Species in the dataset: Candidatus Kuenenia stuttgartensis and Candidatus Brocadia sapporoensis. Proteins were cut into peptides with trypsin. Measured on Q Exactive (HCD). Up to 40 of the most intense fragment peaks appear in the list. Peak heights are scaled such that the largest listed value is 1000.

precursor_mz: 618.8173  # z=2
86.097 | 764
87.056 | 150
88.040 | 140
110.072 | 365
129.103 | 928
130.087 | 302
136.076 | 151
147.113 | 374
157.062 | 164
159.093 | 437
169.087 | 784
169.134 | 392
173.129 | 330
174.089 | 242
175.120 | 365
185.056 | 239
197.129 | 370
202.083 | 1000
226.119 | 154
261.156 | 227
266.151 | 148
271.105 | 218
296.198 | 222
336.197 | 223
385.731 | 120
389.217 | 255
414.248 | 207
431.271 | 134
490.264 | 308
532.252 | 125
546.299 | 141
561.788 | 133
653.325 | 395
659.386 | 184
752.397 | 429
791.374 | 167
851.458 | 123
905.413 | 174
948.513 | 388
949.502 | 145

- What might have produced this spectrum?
  NSSPVVYTGANK
How sure: near certain, 99%

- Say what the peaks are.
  [(202.083, "b2"), (129.103, "y1-H2O"), (752.397, "y7"), (653.325, "y6"), (169.134, "internal PV-CO"), (948.513, "y9"), (147.113, "y1"), (197.129, "internal PV"), (490.264, "y5"), (130.087, "y1-NH3"), (389.217, "y4"), (174.089, "a2"), (185.056, "b2-NH3"), (261.156, "y2"), (296.198, "internal PVV"), (271.105, "b3-H2O"), (136.076, "imm. Y"), (87.056, "a1"), (561.788, "y11^2+"), (851.458, "y8")]

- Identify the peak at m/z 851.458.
  m/z 851.458 is identified as y8, representing the last 8 residues (VVYTGANK), charge 1+.